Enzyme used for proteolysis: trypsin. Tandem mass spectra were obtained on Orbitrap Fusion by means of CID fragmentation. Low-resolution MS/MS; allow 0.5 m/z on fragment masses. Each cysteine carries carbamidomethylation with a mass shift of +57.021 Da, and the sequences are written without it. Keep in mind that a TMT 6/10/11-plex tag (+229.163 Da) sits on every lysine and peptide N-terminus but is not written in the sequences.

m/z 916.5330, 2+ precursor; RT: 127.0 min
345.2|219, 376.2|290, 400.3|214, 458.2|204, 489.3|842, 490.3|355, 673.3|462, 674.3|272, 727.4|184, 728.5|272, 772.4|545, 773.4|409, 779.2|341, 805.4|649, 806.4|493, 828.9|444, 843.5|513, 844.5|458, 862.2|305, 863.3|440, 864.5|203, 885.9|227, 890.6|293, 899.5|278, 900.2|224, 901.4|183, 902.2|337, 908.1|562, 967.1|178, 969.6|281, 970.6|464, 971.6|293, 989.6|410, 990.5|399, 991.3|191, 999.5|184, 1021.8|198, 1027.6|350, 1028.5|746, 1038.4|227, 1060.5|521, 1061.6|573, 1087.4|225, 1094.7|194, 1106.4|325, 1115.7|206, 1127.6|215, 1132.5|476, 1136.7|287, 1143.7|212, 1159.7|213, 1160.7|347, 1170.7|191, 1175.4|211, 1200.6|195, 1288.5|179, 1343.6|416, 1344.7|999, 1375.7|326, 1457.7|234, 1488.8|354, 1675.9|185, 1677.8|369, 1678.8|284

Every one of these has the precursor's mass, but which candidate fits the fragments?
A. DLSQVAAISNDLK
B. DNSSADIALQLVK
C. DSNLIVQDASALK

A fits best. Per candidate, the matched b and y ions number 13 for A, 3 for B and 7 for C.

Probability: 99%
Fragment annotation: 489.3 -> y2; 805.4 -> y5; 772.4 -> b5; 1060.5 -> y8; 843.5 -> b6; 673.3 -> b4; 1343.6 -> b11; 989.6 -> y7; 490.3 -> y2 M+1; 1027.6 -> b8; 376.2 -> y1; 345.2 -> b1; 1159.7 -> y9; 458.2 -> b2; 1200.6 -> a10; 999.5 -> a8